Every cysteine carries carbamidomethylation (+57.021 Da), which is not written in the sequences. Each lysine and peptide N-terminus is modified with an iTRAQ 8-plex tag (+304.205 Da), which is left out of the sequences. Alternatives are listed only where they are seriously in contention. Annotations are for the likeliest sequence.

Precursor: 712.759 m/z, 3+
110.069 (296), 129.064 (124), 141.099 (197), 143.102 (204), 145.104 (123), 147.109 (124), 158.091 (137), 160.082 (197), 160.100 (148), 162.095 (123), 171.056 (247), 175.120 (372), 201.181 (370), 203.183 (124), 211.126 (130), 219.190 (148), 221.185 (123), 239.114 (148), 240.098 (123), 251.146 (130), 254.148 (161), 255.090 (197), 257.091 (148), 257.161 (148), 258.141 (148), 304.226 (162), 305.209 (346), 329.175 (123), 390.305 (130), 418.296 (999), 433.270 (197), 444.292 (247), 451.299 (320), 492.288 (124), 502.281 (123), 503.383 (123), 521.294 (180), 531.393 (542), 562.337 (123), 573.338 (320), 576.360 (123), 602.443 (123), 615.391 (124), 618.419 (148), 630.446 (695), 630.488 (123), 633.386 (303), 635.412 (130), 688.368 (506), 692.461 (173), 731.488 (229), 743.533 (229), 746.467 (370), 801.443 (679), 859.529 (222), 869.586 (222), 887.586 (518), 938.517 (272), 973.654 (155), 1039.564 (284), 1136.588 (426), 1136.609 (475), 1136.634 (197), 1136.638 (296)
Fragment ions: 175.12 (y1) | 444.29 (y4) | 573.34 (y5) | 688.37 (y6) | 801.44 (y7) | 938.52 (y8) | 1039.56 (y9) | 1136.61 (y10) | 418.30 (b1) | 630.45 (b3) | 743.53 (b4) | 887.59 (b6) | 158.09 (y1-NH3) | 257.16 (y2-NH3) | 869.59 (b6-H2O) | 390.31 (a1) | 503.38 (a2) | 602.44 (a3) | 239.11 (int. TH) | 110.07 (H immonium)
Assignment: LLVISGIPTHLDEAVVR (confidence 99%)
Elemental formula: C90[13C]7H166N25[15N]O27
Intensity explained: 45%
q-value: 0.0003
Taxon: Mus musculus
Precursor neutral mass: 2135.255 Da
Stretches of unproven order: L2-V3, S5-G6, A14-V16

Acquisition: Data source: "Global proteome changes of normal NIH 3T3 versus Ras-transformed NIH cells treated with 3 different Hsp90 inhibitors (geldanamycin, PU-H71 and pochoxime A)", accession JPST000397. The sample analysed here came from Mus musculus. Recorded for this sample: material: cultured fibroblast cells; time: 24 h treatment; medium: DMEM with 10% fetal bovine serum; mixed in run: normal NIH-3T3 and Ras-transformed NIH-3T3 cells treated with vehicle (DMSO), geldanamycin, PU-H71 or pochoxime A. Digestion protease: trypsin. For these measurements the instrument was TripleTOF 5600.